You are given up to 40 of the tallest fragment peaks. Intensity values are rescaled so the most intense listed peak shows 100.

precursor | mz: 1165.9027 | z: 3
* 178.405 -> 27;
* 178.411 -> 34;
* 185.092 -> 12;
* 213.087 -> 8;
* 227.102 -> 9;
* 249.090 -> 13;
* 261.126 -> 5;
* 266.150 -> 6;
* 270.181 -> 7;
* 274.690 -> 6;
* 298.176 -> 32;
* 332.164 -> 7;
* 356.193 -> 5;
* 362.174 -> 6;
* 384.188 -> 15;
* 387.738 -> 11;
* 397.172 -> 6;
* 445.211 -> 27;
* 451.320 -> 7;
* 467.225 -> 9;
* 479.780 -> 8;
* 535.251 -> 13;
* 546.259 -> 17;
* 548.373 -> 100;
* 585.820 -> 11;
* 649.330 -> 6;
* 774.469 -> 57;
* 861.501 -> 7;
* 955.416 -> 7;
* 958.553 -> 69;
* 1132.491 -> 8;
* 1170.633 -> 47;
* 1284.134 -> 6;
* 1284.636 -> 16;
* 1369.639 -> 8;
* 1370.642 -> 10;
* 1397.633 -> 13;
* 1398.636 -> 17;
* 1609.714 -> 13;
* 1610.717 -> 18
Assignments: 451.320 y1, 548.373 y2, 274.690 y2^2, 774.469 y4, 387.738 y4^2, 861.501 y5, 958.553 y6, 479.780 y6^2, 1170.633 y8, 585.820 y8^2, 1284.134 y23^2, 185.092 b2, 298.176 b3, 445.211 b4, 546.259 b5, 270.181 a3, 213.087 internal-PD, 227.102 internal-PE, 249.090 internal-M[+15.9949]T, 261.126 internal-LM[+15.9949], 266.150 internal-APP, 332.164 internal-ALM[+15.9949], 362.174 internal-LM[+15.9949]T, 384.188 internal-PGTGA, 397.172 internal-PDPS, 535.251 internal-PPAPGD, 1284.636 y23^2+i
Peptide matches:
1. [+42.0106]-AALM[+15.9949]TPGTGAPPAPGDFSGEGSQGLPDPSPEPK[+304.2071] (probable)
PTMs: acetylation on the N-terminus, oxidation on M4 and a TMTpro tag on K33; Formula: C146[13C]7H236N36[15N]2O53S; Theoretical neutral mass: 3494.6836 Da; Error: +0.8 ppm; Bonds covered: 11 of 32; Protein: Thymidine phosphorylase (TYMP, P19971); Location: 2-34; Observed mass: 3494.686 Da

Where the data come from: Material from Homo sapiens was analysed. Digestion was done with trypsin. The instrument in this experiment was Orbitrap Fusion Lumos; ions were fragmented by HCD.